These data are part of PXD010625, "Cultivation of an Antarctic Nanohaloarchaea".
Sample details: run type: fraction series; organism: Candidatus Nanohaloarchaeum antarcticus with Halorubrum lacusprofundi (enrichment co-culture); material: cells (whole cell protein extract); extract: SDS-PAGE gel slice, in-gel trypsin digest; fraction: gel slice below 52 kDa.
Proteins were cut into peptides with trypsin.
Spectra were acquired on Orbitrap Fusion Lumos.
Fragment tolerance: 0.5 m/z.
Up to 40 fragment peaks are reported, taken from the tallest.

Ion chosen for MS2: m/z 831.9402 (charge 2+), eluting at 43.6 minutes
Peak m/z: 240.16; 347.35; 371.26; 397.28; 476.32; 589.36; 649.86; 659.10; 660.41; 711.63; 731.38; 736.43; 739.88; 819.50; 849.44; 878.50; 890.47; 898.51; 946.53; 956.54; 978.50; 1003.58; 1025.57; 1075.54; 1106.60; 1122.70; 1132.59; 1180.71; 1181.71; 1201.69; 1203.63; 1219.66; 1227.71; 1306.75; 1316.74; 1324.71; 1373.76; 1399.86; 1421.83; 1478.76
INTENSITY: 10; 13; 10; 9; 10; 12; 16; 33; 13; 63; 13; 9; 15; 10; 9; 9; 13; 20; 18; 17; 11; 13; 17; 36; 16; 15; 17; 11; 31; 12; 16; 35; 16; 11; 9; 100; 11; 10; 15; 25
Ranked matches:
#1 IAGPPSDFFAALEKLS (confidence 0.99)
Modifications: none | Precursor error: -0.4 ppm | Explained intensity: 49% | Bond coverage: 11 of 15 | Observed mass: 1661.866 Da | Order not fixed by the main ion series: I1-A2, S6-D7, K14-S16
Peak annotations: 1324.71 = y12, 711.63 = y13++, 1478.76 = y14, 1025.57 = y9, 1227.71 = y11, 739.88 = y14++, 1421.83 = y13, 1122.70 = y10-H2O, 1003.58 = b10, 660.41 = y6, 347.35 = y3, 731.38 = y7, 589.36 = y5, 1306.75 = y12-H2O, 476.32 = y4, 1316.74 = b13, 878.50 = y8